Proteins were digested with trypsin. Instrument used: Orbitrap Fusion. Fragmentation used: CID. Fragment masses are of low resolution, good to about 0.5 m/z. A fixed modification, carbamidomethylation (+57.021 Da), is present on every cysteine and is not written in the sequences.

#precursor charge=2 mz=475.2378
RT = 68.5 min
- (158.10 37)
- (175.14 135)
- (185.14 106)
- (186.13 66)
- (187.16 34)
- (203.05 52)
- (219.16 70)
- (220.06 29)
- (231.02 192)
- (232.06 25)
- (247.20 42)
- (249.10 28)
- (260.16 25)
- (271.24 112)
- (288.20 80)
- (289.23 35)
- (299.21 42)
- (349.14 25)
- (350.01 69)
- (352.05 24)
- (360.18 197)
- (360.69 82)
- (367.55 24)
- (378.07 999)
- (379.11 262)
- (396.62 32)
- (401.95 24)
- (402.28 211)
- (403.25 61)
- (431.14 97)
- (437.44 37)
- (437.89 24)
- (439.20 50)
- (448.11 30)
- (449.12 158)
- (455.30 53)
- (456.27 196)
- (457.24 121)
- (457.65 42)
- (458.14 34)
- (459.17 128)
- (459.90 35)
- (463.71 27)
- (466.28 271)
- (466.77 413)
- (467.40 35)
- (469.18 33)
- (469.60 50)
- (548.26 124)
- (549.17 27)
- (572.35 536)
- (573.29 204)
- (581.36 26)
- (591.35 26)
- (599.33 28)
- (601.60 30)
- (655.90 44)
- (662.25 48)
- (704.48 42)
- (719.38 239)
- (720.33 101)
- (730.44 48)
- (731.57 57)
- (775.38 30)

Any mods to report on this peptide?
No modification to report.

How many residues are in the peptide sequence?
8 residues.

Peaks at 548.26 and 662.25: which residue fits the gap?
Subtraction gives 113.99, which matches the residue mass of asparagine (N) (114.04).

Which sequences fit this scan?
DDFVANLR
Reliability: 0.99
Not ruled out: none

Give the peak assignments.
y(1)+ 175.14
y(2)+ 288.20
y(3)+ 402.28
y(5)+ 572.35
y(6)+ 719.38
y(6)++ 360.69
b(2)+ 231.02
b(3)+ 378.07
b(5)+ 548.26
b(6)+ 662.25
b(7)+ 775.38
y(1)-NH3+ 158.10
y(2)-NH3+ 271.24
y(4)-H2O+ 455.30
y(4)-NH3+ 456.27
b(4)-H2O+ 459.17
a(2)+ 203.05
parent-H2O++ 466.28
b(3)+ isotope 379.11
y(3)+ isotope 403.25
b(5)+ isotope 549.17
y(5)+ isotope 573.29
y(6)+ isotope 720.33